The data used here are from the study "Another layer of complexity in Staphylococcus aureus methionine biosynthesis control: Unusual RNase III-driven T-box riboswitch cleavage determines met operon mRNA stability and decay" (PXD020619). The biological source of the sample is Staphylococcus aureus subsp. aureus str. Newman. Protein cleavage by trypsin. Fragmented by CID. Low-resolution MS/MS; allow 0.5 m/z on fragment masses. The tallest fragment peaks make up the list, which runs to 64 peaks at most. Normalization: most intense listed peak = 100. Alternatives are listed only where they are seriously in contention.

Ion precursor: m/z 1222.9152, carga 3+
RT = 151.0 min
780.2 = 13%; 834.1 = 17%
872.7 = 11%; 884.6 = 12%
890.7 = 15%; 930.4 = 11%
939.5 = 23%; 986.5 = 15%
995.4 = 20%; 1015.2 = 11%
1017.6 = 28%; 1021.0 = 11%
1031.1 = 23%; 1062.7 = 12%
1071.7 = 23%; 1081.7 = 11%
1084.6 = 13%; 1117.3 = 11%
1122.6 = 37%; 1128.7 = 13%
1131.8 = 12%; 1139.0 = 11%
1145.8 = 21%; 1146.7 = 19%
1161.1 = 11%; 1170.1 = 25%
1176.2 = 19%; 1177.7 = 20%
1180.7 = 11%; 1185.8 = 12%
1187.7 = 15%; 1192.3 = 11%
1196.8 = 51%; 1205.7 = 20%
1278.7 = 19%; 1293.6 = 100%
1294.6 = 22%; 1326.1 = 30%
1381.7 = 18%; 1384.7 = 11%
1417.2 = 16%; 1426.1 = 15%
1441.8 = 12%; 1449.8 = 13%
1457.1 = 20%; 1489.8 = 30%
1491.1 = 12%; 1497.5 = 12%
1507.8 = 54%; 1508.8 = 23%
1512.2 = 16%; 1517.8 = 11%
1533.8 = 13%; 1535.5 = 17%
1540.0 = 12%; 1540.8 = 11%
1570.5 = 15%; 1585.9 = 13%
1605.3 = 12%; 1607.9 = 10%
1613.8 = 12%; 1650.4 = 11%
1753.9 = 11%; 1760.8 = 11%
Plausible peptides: {"[Carbamidomethyl]-IKNENANAATALTDVTTQFVTIFESMDNEYMK": "35%"}
Assignments:
ion	m/z
y7	930.4
y8	1017.6
y10	1293.6
y12	1507.8
y14	1753.9
b10	1084.6
b19^2	1031.1
b22^2	1187.7
b24^2	1326.1
b29^2	1613.8
b31^2	1760.8
y12-H2O	1489.8
b17-H2O^2 or a8	884.6
b21-H2O^2 or b21-NH3^2	1122.6
y10 isotope	1294.6
y12 isotope	1508.8